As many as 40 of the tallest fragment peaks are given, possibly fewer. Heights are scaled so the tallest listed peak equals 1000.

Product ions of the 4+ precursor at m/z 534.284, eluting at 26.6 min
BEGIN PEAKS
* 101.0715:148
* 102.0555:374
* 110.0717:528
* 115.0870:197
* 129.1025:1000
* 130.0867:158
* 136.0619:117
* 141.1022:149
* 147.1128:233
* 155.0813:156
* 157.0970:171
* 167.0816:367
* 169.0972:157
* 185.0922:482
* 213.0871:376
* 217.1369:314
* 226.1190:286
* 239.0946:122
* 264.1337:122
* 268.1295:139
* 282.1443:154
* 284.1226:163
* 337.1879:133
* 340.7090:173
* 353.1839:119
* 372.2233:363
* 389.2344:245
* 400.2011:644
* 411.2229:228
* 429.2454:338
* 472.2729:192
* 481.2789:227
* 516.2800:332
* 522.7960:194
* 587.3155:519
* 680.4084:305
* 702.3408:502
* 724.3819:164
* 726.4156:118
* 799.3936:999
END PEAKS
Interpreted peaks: 147.1128 y(1)+, 372.2233 y(3)+, 429.2454 y(4)+, 516.2800 y(5)+, 587.3155 y(6)+, 702.3408 y(7)+, 799.3936 y(8)+, 400.2011 y(8)++, 680.4084 b(7)+, 340.7090 b(7)++, 389.2344 b(8)++, 481.2789 b(10)++, 129.1025 y(1)-H2O+, 130.0867 y(1)-NH3+, 472.2729 b(10)-H2O++, 522.7960 b(11)-H2O++, 141.1022 int PA-CO, 155.0813 int GP, 157.0970 int PS-CO, 167.0816 int PS-H2O, 169.0972 int PA, 185.0922 int PS, 213.0871 int PD, 226.1190 int PQ, 264.1337 int PSP-H2O, 282.1443 int PSP, 284.1226 int APD, 353.1839 int PSPA, 101.0715 Imm-Q
Call: KAKPSPAPPSTTTAPDASGPQK
Probability correct: 90%
Not ruled out: nothing close
Chemical formula: C92H152N26O32; Monoisotopic mass: 2133.1066 Da; Intensity explained: 79%; Protein match: Peroxisomal biogenesis factor 19 (PEX19, P40855); Precursor neutral mass: 2133.107 Da; Stretches of unproven order: K1-A7, P9-S10, T11-A14, P20-Q21

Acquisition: The sample is from Homo sapiens. Sample conditions: material: primary macrophages; treatment: uninfected; time: 6 h; extract: phosphopeptide enrichment (iron affinity); method: Q Exactive positive DDA top10 HCD, 110 min gradient. Which fragmentation method? HCD.